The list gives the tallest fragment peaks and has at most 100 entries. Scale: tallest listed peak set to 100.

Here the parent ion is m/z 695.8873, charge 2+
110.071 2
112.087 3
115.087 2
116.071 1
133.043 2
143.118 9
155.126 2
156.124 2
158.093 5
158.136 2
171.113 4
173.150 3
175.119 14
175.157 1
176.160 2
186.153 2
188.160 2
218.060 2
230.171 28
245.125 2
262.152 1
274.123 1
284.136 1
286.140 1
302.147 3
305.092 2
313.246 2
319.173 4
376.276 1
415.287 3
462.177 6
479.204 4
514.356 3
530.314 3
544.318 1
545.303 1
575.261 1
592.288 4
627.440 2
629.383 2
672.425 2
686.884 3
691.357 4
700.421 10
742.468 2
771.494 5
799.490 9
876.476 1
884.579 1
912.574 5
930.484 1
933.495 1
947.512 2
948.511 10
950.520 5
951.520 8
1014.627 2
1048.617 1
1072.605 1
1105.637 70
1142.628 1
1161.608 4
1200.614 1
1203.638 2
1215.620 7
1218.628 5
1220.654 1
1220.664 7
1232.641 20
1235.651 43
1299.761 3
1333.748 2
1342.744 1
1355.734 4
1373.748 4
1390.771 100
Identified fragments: [(175.119, "y1 +R"), (262.152, "y2 +S"), (319.173, "y3 +G"), (479.204, "y4 +C(cam)"), (592.288, "y5 +I"), (691.357, "y6 +V"), (1048.617, "y7 +K(tmt)"), (1105.637, "y8 +G"), (1220.664, "y9 +D"), (1333.748, "y10 +L"), (171.113, "b2 +GL"), (286.140, "b3 +D"), (700.421, "b5 +GK(tmt)"), (799.490, "b6 +V"), (912.574, "b7 +I"), (1072.605, "b8 +C(cam)"), (158.093, "y1-NH3"), (245.125, "y2-NH3"), (302.147, "y3-NH3"), (462.177, "y4-NH3"), (575.261, "y5-NH3"), (544.318, "y8-H2O^2+"), (1203.638, "y9-NH3"), (143.118, "a2"), (672.425, "a5"), (771.494, "a6"), (884.579, "a7"), (686.884, "precursor-H2O^2+"), (1390.771, "precursor"), (305.092, "int(C(cam)GS)"), (514.356, "int(GK(tmt)V)"), (530.314, "int(DGK(tmt))"), (627.440, "int(GK(tmt)VI)"), (629.383, "int(DGK(tmt)V)"), (112.087, "imm. R-NH3"), (133.043, "imm. C(cam)"), (230.171, "cleaved tag")]
Sequence: GLDGK(tmt)VIC(cam)GSR - very strong
Modifications: a TMT 6/10/11-plex tag on K5 and carbamidomethylation on C8; Precursor error: -0.1 ppm; Matched intensity: 67%; Bond coverage: 10 of 10; Protein: Serine/arginine-rich splicing factor 7 (SRSF7, Q16629); Residues: 66-76; Organism: Homo sapiens; Measured neutral mass: 1389.760 Da

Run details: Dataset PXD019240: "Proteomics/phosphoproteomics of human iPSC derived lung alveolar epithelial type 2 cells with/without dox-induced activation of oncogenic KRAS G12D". The specimen is from Homo sapiens. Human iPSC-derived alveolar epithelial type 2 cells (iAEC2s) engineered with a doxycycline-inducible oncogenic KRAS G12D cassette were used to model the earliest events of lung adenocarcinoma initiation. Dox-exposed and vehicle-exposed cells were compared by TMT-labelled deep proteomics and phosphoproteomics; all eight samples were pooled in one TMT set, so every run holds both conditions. Recorded for this sample: strain: iPSC line with NKX2-1 GFP and SFTPC tdTomato reporters; material: iPSC-derived alveolar epithelial type 2 cells; genotype: doxycycline-inducible KRAS G12D in AAVS1; extract: whole proteome; tmt mix: doxycycline vs vehicle. The peptides result from digestion with trypsin. Mass spectrometer used: Q Exactive HF-X. Fragments with a clear isotope pattern were recalculated as singly charged ions.